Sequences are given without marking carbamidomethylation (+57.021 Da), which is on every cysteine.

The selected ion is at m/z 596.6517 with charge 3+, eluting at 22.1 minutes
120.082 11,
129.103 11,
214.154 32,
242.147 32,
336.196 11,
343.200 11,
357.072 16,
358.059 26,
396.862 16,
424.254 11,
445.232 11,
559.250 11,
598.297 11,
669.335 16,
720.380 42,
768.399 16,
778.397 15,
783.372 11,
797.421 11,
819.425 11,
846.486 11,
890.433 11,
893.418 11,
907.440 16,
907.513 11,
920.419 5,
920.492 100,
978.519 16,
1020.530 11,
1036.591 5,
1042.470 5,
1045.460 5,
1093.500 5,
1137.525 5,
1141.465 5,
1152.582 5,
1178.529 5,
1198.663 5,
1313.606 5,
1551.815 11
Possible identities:
1) HVVFGEVIEGMDTVKK 0.90
Mods: none
Intensity explained: 23%
Backbone bonds with an ion: 7 of 15
Residues the ladder does not order: H1-V2, F4-E6, G10-D12, T13-K16
Identified fragments:
778.397,y7
907.440,y8 +E
1020.530,y9 +I
1551.815,y14
336.196,b3 +HVV
669.335,b6 +FGE
768.399,b7 +V
1313.606,b12
890.433,y8-NH3
445.232,y8-H2O 2+
120.082,immonium F

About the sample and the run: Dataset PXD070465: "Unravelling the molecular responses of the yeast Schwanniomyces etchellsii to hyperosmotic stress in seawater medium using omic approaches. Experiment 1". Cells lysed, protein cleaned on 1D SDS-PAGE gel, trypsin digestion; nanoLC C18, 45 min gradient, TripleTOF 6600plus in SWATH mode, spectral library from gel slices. Experimental condition: organism: Schwanniomyces etchellsii; strain: CECT 11406; material: yeast cells. The digesting enzyme was trypsin. Mass spectrometer: TripleTOF 6600+.